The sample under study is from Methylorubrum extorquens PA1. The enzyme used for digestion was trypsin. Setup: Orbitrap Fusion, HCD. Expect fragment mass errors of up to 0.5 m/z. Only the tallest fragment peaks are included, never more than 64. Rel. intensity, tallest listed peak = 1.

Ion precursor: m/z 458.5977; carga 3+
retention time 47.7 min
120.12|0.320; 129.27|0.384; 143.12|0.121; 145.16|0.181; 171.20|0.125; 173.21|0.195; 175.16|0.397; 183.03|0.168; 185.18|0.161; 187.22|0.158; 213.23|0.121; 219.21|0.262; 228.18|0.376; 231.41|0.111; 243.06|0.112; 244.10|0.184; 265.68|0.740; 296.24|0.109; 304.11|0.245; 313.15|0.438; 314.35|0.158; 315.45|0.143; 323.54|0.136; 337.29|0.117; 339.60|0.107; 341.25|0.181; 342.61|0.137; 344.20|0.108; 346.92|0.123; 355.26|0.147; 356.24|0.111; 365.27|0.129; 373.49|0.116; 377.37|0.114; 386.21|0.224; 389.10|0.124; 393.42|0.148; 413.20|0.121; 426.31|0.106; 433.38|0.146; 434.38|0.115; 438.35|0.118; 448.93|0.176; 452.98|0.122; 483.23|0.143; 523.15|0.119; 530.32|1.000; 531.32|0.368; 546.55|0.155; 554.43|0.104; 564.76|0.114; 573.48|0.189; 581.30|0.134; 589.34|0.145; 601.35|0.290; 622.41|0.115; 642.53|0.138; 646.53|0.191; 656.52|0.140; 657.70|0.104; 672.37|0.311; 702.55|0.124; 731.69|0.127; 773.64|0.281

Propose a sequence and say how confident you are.
VKLFITAAPEER
Certainty: high
Could also be: none found

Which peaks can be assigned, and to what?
{"175.16": "y1", "304.11": "y2", "433.38": "y3", "530.32": "y4", "265.68": "y4^2", "601.35": "y5", "672.37": "y6", "228.18": "b2", "341.25": "b3", "171.20": "b3^2", "702.55": "b6", "313.15": "a3", "120.12": "imm F", "531.32": "y4+i"}

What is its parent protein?
Cytidylate kinase (cmk, A0AAX3WPA6), residues 139 to 150.

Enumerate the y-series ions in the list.
y1, y2, y3, y4, y5 and y6.